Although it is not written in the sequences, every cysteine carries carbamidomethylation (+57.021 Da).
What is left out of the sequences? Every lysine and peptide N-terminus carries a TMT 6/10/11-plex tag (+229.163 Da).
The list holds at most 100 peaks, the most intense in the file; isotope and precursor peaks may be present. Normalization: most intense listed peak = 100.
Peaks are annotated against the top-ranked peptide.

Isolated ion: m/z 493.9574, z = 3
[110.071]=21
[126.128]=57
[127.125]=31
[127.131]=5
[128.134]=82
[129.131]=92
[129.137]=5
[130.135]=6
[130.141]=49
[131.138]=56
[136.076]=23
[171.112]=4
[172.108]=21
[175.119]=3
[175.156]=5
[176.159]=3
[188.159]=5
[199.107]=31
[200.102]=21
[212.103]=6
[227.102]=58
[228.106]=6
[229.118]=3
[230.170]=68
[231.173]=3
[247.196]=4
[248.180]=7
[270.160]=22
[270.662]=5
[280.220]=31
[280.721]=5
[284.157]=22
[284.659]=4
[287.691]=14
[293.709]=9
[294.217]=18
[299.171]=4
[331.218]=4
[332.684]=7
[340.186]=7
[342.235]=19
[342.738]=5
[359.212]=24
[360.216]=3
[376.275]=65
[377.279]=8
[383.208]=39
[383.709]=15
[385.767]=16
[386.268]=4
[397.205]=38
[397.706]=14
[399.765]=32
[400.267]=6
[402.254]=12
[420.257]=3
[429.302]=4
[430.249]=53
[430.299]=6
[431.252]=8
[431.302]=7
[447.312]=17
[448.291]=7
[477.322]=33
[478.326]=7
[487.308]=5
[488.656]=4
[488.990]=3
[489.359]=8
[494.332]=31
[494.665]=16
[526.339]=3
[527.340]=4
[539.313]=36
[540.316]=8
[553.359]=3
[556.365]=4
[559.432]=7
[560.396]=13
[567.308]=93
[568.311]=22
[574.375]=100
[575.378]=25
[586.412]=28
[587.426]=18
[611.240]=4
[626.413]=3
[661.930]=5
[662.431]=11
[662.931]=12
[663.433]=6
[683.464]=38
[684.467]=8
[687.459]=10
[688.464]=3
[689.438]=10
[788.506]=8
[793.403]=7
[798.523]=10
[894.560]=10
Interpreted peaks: 110.07: immonium H | 126.13: tag reporter | 127.13: tag reporter | 127.13: tag reporter | 128.13: tag reporter | 129.13: tag reporter | 129.14: tag reporter | 130.14: tag reporter | 130.14: tag reporter | 131.14: tag reporter | 171.11: int. PT-CO | 199.11: int. PT | 227.10: int. PE | 228.11: int. PE isotope | 230.17: cleaved tag | 231.17: cleaved tag isotope | 284.16: b3++ | 284.66: b3++ isotope | 287.69: y3++ | 331.22: a1+ | 332.68: b4++ | 340.19: int. PEI | 359.21: b1+ | 360.22: b1+ isotope | 376.28: y1+ | 377.28: y1+ isotope | 397.21: b5++ | 397.71: b5++ isotope | 402.25: a2+ | 430.25: b2+ | 431.25: b2+ isotope | 477.32: y2+ | 478.33: y2+ isotope | 539.31: a3+ | 540.32: a3+ isotope | 556.37: y3-H2O+ | 567.31: b3+ | 568.31: b3+ isotope | 574.38: y3+ | 575.38: y3+ isotope | 687.46: y4+ | 688.46: y4+ isotope | 793.40: b5+
What it could be:
1. EAHPEIPTK, 0.99
Mods: only the fixed ones; Theoretical neutral mass: 1478.8499 Da; Error: +0.3 ppm; Neutral mass: 1478.850 Da
Probably co-isolated: KPNPPIK/3 at m/z 494.33, with 489.36: y2+ | 586.41: y3+ | 683.46: y4+ | 798.52: b3+ | 894.56: y6+

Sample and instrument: The protease here was trypsin.